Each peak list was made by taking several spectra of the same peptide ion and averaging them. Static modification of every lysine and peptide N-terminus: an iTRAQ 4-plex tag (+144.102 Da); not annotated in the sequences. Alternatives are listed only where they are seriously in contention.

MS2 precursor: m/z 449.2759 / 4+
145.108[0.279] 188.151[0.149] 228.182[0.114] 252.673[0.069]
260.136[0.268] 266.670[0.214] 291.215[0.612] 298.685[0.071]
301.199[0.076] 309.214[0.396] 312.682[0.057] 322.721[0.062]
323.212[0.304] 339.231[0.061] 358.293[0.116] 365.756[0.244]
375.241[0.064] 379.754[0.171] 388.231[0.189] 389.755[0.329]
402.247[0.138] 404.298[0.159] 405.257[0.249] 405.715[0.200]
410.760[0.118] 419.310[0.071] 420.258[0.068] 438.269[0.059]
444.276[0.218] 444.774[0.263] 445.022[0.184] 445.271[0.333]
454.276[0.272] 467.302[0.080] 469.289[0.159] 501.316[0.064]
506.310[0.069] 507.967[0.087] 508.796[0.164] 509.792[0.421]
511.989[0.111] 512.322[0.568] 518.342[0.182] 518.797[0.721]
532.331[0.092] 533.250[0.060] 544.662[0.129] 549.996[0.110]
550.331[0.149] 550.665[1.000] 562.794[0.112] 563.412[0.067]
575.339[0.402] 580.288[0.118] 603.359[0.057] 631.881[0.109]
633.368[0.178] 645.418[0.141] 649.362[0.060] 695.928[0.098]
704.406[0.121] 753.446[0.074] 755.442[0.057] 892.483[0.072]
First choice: DKIIEETNKK (secure)
Formula: C68[13C]12H140N18[15N]4O23 | Share of listed intensity explained: 52% | Bond coverage: 9 of 9 | Order not fixed by the main ion series: none
Annotation:
145.108[0.279](tag ion) 188.151[0.149](unassigned) 228.182[0.114](unassigned) 252.673[0.069](unassigned)
260.136[0.268](b1) 266.670[0.214](b2++) 291.215[0.612](y1) 298.685[0.071](unassigned)
301.199[0.076](unassigned) 309.214[0.396](unassigned) 312.682[0.057](unassigned) 322.721[0.062](unassigned)
323.212[0.304](b3++) 339.231[0.061](y3++) 358.293[0.116](unassigned) 365.756[0.244](unassigned)
375.241[0.064](unassigned) 379.754[0.171](b4++) 388.231[0.189](unassigned) 389.755[0.329](y4++)
402.247[0.138](unassigned) 404.298[0.159](unassigned) 405.257[0.249](unassigned) 405.715[0.200](unassigned)
410.760[0.118](unassigned) 419.310[0.071](unassigned) 420.258[0.068](unassigned) 438.269[0.059](unassigned)
444.276[0.218](b5++) 444.774[0.263](precursor-H2O++++) 445.022[0.184](precursor-NH3++++) 445.271[0.333](y5-H2O++)
454.276[0.272](y5++) 467.302[0.080](unassigned) 469.289[0.159](unassigned) 501.316[0.064](unassigned)
506.310[0.069](unassigned) 507.967[0.087](unassigned) 508.796[0.164](b6++) 509.792[0.421](y6-H2O++)
511.989[0.111](unassigned) 512.322[0.568](y9+++) 518.342[0.182](unassigned) 518.797[0.721](y6++)
532.331[0.092](b2) 533.250[0.060](unassigned) 544.662[0.129](unassigned) 549.996[0.110](unassigned)
550.331[0.149](unassigned) 550.665[1.000](unassigned) 562.794[0.112](unassigned) 563.412[0.067](y2)
575.339[0.402](y7++) 580.288[0.118](unassigned) 603.359[0.057](unassigned) 631.881[0.109](y8++)
633.368[0.178](unassigned) 645.418[0.141](b3) 649.362[0.060](unassigned) 695.928[0.098](unassigned)
704.406[0.121](unassigned) 753.446[0.074](unassigned) 755.442[0.057](unassigned) 892.483[0.072](unassigned)

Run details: Taxon: Plasmodium falciparum. How were the ions fragmented? By HCD.